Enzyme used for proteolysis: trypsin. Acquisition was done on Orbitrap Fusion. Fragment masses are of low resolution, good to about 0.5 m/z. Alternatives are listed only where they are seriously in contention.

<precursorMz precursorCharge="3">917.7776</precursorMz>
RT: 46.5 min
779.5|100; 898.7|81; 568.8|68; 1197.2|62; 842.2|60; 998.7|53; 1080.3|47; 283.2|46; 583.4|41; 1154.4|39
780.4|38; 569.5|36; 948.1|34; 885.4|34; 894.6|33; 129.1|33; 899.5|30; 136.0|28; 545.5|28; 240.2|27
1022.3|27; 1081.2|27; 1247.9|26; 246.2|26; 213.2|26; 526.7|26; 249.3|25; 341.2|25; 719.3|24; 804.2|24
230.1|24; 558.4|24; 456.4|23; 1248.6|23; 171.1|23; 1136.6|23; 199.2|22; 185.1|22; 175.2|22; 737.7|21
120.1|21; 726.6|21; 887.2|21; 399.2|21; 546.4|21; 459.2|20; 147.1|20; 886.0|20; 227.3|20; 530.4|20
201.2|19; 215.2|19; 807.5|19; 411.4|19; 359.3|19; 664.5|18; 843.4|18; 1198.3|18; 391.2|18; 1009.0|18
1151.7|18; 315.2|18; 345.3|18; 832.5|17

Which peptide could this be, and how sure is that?
GSITSFYTVLTEGEDEQDPVSHLAR - 0.99

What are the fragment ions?
| m/z | ion |
|---|---|
| 175.2 | y1 +R |
| 246.2 | y2 +A |
| 583.4 | y5 +SHL |
| 779.5 | y7 +PV |
| 894.6 | y8 +D |
| 1151.7 | y10 +EQ |
| 842.2 | y15++ |
| 898.7 | y16++ +L |
| 948.1 | y17++ +V |
| 998.7 | y18++ +T |
| 1080.3 | y19++ +Y |
| 1247.9 | y22++ +TSF |
| 664.5 | y6-H2O |
| 240.2 | b3-H2O |
| 230.1 | a3 |
| 341.2 | b4-H2O or y3-H2O |
| 359.3 | y3 or b4 |
| 1197.2 | b22++ or y21++ |
| 120.1 | imm. F |
| 136.0 | imm. Y |
| 780.4 | y7 isotope |

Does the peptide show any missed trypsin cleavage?
Zero missed sites.